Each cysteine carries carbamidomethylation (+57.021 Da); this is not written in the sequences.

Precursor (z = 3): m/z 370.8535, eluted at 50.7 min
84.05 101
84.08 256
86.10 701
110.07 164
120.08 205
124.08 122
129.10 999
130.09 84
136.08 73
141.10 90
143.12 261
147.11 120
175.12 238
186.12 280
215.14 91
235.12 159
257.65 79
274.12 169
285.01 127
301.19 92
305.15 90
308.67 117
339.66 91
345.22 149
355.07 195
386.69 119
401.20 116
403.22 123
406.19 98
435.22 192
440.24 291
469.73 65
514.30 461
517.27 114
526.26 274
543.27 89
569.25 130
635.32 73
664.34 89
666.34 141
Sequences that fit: {"ATHHFGN[+0.9840]AVR": "95%"}
Calculated monoisotopic mass: 1109.5366 Da
Precursor neutral mass: 1109.539 Da
Interpreted peaks:
84.05 101 none
84.08 256 none
86.10 701 none
110.07 164 Imm-H
120.08 205 Imm-F
124.08 122 none
129.10 999 none
130.09 84 none
136.08 73 none
141.10 90 none
143.12 261 none
147.11 120 none
175.12 238 y1+
186.12 280 none
215.14 91 none
235.12 159 none
257.65 79 none
274.12 169 none
285.01 127 none
301.19 92 none
305.15 90 none
308.67 117 none
339.66 91 none
345.22 149 y3+
355.07 195 none
386.69 119 none
401.20 116 y7++
403.22 123 none
406.19 98 none
435.22 192 none
440.24 291 none
469.73 65 y8++
514.30 461 none
517.27 114 y5+
526.26 274 none
543.27 89 none
569.25 130 none
635.32 73 none
664.34 89 y6+
666.34 141 none

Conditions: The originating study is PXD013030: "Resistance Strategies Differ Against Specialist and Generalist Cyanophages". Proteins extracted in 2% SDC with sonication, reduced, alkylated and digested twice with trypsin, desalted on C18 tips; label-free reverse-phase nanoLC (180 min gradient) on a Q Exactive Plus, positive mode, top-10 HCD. Sample conditions: organism: Synechococcus; treatment: cyanophage infection. Proteins were digested with trypsin. Fragmentation mode: HCD.